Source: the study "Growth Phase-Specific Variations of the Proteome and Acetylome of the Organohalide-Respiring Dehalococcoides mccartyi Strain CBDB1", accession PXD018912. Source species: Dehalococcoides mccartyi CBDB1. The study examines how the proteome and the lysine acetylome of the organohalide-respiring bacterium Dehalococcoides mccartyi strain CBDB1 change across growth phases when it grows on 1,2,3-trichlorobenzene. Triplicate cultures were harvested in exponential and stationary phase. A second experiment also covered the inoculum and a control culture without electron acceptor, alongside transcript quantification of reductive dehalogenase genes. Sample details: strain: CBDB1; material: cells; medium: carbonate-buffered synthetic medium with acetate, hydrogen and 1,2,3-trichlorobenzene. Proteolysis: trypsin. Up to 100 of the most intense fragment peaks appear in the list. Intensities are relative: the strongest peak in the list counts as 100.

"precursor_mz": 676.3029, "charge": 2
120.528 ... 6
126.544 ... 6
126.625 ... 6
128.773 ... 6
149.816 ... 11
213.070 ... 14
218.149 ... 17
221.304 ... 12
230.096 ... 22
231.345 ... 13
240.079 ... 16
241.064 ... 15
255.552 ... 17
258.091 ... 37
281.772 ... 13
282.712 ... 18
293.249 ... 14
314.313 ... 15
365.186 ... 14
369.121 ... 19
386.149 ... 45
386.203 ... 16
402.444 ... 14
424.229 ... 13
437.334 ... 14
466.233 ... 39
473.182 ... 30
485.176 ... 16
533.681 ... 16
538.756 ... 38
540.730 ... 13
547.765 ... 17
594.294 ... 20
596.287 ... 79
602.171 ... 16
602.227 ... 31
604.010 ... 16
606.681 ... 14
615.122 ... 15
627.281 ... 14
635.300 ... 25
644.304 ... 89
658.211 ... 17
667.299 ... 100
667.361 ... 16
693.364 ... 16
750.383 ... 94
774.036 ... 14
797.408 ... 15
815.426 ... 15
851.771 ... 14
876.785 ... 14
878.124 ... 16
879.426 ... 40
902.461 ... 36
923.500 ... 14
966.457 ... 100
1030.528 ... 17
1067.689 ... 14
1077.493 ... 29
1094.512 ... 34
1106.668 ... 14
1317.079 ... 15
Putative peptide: C[Carbamidomethyl]PQSEGVQTM[Oxidation]AK 0.99
Modifications: carbamidomethylation on C1 and oxidation on M10
Monoisotopic mass: 1350.5908 Da
Bonds covered: 10 of 11
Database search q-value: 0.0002
Observed mass: 1350.591 Da
Peak labels: 966.457 [y9], 667.299 [p-H2O(2+)], 750.383 [y7], 644.304 [p-CH4SO(2+)], 596.287 [y11(2+)], 386.149 [b3], 879.426 [y8], 466.233 [y4], 538.756 [y10-H2O(2+)], 258.091 [b2], 902.461 [y9-CH4SO], 1094.512 [y10], 602.227 [b5], 473.182 [b4], 1077.493 [y10-NH3], 230.096 [a2], 594.294 [y5], 369.121 [b3-NH3], 547.765 [y10(2+)], 218.149 [y2], 693.364 [y6], 240.079 [b2-H2O], 386.203 [int. GVQT], 815.426 [y8-CH4SO], 365.186 [y3]